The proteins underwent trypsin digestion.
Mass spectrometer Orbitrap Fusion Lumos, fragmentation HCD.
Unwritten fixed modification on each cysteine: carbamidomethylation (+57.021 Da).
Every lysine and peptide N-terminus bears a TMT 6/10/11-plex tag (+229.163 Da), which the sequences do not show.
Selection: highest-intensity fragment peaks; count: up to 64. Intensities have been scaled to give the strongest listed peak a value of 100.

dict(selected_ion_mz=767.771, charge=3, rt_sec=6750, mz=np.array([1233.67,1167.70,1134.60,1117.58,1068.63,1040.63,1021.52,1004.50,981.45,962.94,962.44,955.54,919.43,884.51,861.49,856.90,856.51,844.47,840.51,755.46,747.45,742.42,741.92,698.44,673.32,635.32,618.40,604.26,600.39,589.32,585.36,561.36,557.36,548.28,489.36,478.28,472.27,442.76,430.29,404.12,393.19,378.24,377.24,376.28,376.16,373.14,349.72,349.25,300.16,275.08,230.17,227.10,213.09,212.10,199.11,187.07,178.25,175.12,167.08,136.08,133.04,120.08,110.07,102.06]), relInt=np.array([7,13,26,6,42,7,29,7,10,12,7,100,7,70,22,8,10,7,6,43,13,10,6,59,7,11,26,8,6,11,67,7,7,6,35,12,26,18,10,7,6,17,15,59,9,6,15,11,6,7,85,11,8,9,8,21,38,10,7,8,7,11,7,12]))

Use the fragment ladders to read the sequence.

The precursor at m/z 767.771 with charge 3+ has a neutral mass of 2300.291 Da.

y ladder as read from the C-terminus, with water plus a proton (19.018) as the base:
y1 376.28: +357.26 = K(+229.16)
y2 489.36: +113.08 = L/I
y3 618.40: +129.04 = E
y4 747.45: +129.05 = E
y5 861.49: +114.04 = N
y6 1021.52: +160.03 = C(+57.02)
y7 1134.60: +113.08 = L/I
y8 1233.67: +99.07 = V
The gap from the last y ion to the whole peptide (MH+) is 1067.63, which corresponds to residues not identified by this step

The b ions, taken from the N-terminus, build up from a proton (1.007):
b(n) 472.27: +471.26 = a gap consistent with N + Q, after taking off the terminal +229.16
b(n) 585.36: +113.09 = L/I
b(n) 698.44: +113.08 = L/I
b(n) 755.46: +57.02 = G
b(n) 884.51: +129.05 = E
b(n) 955.54: +71.03 = A
b(n) 1068.63: +113.09 = L/I
b(n) 1167.70: +99.07 = V

That gives [471.26]LLGEALVLCNEELK; these steps do not settle the rest. L = Leu or Ile.

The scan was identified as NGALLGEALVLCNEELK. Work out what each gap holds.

[+229.1629]-NGA accounts for the 471.26 gap (calc. 471.264).
Calculated mass 2300.282 Da; observed 2300.291 Da.

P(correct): 0.99
Interpreted peaks:
mz,ion
955.54,b8
230.17,cleaved tag
884.51,b7
585.36,b4
698.44,b5
376.28,y1
755.46,b6
1068.63,b9
489.36,y2
1021.52,y6
1134.60,y7
618.40,y3
472.27,b3
861.49,y5
187.07,internal-GE
1167.70,b10
747.45,y4
102.06,imm E
856.51,a7
275.08,internal-CN
557.36,a4
1004.50,y6-NH3
844.47,y5-NH3
1040.63,a9
1233.67,y8
133.04,imm C(cam)
404.12,internal-CNE
600.39,y3-H2O
300.16,internal-LGE
1117.58,y7-NH3
373.14,internal-NEE